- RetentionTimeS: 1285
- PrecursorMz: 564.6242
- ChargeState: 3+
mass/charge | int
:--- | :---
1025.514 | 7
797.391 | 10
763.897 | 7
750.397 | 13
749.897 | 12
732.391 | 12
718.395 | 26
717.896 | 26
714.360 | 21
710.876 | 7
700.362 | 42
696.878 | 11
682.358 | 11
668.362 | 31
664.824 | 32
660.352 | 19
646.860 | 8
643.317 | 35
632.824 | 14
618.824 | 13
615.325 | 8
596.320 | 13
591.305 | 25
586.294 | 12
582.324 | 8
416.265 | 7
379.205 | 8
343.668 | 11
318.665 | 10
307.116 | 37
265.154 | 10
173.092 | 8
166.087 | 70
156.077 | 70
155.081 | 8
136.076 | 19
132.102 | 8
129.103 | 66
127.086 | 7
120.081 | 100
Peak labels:
y1 166.087
y2 265.154
b6 586.294
b7 643.317
b9 797.391
b11 1025.514
b12^2 591.305
b13^2 664.824
b14^2 714.360
b15^2 763.897
y6-CH4SO 718.395
a7 615.325
imm. F 120.081
Assignment: GGREVSGPGLDRM(ox)VVF - 99%
Modifications: oxidation on M13 | Error: +2.8 ppm | Share of listed intensity explained: 42% | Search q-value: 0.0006 | Residues whose order the peaks leave open: G1-S6, P8-G9, L10-D11

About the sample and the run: Sample species: Nitrospira moscoviensis. Recorded for this sample: strain: M-1; genome: NZ_CP011801.1; material: cells; medium: NOB mineral salts medium with nitrite; setting: membrane bioreactor, steady state; extract: membrane protein fraction (DDM solubilised). The peptides result from digestion with chymotrypsin. The peptides were measured on Q Exactive.